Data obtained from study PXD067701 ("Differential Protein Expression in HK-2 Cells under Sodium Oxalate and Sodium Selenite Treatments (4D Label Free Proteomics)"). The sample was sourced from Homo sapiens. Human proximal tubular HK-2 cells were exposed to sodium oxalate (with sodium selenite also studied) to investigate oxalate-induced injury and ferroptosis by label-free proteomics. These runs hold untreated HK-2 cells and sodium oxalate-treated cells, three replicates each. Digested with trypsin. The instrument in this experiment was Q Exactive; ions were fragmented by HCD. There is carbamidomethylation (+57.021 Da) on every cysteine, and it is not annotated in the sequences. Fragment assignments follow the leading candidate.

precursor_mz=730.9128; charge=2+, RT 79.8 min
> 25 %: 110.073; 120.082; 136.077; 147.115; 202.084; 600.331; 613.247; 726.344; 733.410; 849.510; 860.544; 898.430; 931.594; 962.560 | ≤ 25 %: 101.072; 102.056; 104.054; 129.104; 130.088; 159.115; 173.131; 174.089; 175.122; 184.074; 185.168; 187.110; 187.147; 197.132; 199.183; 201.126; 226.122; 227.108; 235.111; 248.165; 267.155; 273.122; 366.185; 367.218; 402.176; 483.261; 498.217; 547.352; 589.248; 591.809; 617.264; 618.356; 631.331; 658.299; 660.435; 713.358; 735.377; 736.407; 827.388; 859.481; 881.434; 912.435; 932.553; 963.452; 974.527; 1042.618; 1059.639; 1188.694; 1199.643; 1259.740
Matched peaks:
mz,ion
147.115,y1+ +K
248.165,y2+ +T
547.352,y5+ +SLV
660.435,y6+ +L
860.544,y8+ +SI
931.594,y9+ +A
1059.639,y10+ +Q
1188.694,y11+ +E
1259.740,y12+ +A
202.084,b2+ +NS
273.122,b3+ +A
129.104,y1-H2O+
130.088,y1-NH3+
1042.618,y10-NH3+
184.074,b2-H2O+
174.089,a2+
101.072,Imm-Q
102.056,Imm-E
Match: NSAEQASILSLVTK, probability 0.99
Mods: none
Chemical formula: C62H109N17O23
Monoisotopic mass: 1459.7882 Da
Explained intensity: 28%
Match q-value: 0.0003
Source protein: Interleukin enhancer-binding factor 2 (ILF2, Q12905)
Precursor neutral mass: 1459.811 Da
Specificity: one end was not made by the enzyme